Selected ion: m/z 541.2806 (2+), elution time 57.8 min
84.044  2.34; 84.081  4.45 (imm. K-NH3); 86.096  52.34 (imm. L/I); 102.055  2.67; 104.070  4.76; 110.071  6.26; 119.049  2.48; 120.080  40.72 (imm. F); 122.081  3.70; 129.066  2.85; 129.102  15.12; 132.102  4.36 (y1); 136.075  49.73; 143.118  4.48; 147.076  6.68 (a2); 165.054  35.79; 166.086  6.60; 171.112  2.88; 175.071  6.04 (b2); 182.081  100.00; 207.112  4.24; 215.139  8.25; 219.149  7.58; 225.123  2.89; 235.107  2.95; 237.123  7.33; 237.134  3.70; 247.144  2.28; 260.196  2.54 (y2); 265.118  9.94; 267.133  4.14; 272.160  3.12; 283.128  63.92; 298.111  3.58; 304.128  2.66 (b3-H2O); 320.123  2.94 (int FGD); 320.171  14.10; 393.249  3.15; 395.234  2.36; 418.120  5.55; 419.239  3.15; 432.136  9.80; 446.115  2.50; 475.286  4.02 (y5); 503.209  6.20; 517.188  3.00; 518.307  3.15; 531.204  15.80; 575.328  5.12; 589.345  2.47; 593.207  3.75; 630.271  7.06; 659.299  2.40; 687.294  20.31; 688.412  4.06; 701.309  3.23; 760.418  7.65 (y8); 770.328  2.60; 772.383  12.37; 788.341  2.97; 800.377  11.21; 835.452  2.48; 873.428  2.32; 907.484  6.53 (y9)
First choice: SSFGDLGSAKL
ID confidence: 0.98
Close rivals: none found
Modified residues: none | Chemical formula: C47H76N12O17 | Bond coverage: 5 of 10 | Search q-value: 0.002 | Protein's organism: Homo sapiens | Observed mass: 1080.547 Da

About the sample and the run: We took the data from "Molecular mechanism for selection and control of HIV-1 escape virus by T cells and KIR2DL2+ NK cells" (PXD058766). Species in the dataset: Homo sapiens and Human immunodeficiency virus 1. HLA class I-peptide complexes immunoprecipitated with W6/32 from infected cells, acid-eluted, RP-HPLC pre-fractionated into odd/even pools; nanoLC C18 60 min gradient, Q Exactive HF-X DDA, HCD. Protease digestion: not performed.